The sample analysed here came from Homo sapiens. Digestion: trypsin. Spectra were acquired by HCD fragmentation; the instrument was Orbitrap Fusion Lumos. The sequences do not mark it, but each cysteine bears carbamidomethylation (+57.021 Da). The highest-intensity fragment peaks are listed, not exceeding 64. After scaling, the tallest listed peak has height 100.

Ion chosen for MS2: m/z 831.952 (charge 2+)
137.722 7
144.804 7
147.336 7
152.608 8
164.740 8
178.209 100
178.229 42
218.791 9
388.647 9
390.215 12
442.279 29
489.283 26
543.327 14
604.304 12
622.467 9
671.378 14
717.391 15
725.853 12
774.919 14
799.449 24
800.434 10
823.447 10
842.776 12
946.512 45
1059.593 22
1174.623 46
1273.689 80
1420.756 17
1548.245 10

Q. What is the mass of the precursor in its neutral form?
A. It is 1661.889 Da, since (m/z − 1.00728) × 2 gives that value.

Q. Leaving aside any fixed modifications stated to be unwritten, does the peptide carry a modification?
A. Yes - a diglycine remnant of ubiquitin on K1.

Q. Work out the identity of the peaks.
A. 442.279 y4 | 543.327 y5 | 671.378 y6 | 799.449 y7 | 946.512 y8 | 1059.593 y9 | 1174.623 y10 | 1273.689 y11 | 1420.756 y12 | 390.215 b2 | 489.283 b3 | 604.304 b4 | 717.391 b5 | 823.447 precursor-17^2+

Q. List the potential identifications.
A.
1. K(gg)FVDIFQQTPLGR: 99%

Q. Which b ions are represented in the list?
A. b2, b3, b4 and b5.

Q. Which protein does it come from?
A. E3 ubiquitin-protein ligase RNF213 (RNF213, Q63HN8), residues 3738 to 3750.

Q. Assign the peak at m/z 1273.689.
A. The ion y11 gives the peak at m/z 1273.689; it corresponds to the last 11 residues (VDIFQQTPLGR), charge 1+.

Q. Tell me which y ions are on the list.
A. y4, y5, y6, y7, y8, y9, y10, y11 and y12.